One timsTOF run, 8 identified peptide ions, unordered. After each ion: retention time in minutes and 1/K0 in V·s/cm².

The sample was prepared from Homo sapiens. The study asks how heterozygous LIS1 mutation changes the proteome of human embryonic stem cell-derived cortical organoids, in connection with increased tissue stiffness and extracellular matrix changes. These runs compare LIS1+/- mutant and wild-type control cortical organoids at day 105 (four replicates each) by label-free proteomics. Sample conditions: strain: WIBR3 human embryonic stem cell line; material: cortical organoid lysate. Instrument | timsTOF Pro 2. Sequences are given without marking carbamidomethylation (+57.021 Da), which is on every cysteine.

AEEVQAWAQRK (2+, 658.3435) RT 21.5 min; 1/K0 = 0.898
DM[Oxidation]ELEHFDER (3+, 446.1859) RT 25.5 min; 1/K0 = 0.728
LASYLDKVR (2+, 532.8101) RT 25.8 min; 1/K0 = 0.866
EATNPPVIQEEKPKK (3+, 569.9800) RT 12.8 min; 1/K0 = 0.786
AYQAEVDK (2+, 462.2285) RT 8.3 min; 1/K0 = 0.757
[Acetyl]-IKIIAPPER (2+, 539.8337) RT 40.6 min; 1/K0 = 0.829
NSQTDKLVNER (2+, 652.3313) RT 10.2 min; 1/K0 = 0.926
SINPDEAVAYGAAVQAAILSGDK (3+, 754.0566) RT 80.9 min; 1/K0 = 1.000